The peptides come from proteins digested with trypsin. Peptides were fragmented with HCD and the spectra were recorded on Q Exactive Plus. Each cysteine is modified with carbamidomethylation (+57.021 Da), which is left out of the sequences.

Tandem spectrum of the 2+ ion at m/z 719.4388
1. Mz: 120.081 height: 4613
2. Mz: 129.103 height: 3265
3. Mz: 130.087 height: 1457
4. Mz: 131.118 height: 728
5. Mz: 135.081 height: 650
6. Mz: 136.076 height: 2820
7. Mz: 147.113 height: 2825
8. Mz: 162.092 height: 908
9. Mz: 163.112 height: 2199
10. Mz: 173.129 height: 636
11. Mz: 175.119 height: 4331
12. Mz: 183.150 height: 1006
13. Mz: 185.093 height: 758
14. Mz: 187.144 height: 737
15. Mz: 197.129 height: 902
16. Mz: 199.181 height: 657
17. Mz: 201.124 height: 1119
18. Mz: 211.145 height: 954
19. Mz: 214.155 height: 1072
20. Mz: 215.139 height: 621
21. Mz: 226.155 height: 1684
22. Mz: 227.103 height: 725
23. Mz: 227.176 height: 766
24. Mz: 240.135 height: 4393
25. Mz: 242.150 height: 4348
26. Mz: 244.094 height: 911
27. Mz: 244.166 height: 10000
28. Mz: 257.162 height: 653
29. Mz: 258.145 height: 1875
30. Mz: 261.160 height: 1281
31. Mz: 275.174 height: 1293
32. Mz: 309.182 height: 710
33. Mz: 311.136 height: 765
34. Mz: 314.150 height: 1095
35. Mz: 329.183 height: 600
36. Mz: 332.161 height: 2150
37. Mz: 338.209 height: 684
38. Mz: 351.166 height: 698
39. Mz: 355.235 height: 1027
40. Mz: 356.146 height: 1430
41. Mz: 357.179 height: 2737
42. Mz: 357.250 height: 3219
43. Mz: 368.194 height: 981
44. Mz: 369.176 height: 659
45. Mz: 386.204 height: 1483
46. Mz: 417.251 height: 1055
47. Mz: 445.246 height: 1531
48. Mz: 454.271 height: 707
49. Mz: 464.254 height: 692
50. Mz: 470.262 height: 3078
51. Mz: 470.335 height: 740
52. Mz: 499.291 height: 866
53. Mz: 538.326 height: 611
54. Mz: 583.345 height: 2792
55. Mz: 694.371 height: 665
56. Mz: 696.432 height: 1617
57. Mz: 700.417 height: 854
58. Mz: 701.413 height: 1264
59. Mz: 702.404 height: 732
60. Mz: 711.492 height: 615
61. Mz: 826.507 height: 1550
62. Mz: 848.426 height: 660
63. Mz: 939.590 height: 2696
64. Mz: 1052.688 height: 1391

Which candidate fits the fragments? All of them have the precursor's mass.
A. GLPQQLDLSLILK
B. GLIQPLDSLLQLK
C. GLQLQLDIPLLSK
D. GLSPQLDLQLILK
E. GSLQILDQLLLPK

E.

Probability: 0.99
Matched peaks:
m/z 147.11: y(1)
m/z 244.17: y(2)
m/z 357.25: y(3)
m/z 470.34: y(4)
m/z 826.51: y(7)
m/z 939.59: y(8)
m/z 258.15: b(3)
m/z 386.20: b(4)
m/z 499.29: b(5)
m/z 129.10: y(1)-H2O
m/z 130.09: y(1)-NH3
m/z 226.16: y(2)-H2O
m/z 240.14: b(3)-H2O
m/z 368.19: b(4)-H2O
m/z 369.18: b(4)-NH3
m/z 329.18: SLQ internal
m/z 355.24: LQI internal
m/z 357.18: LDQ internal
m/z 470.26: QILD internal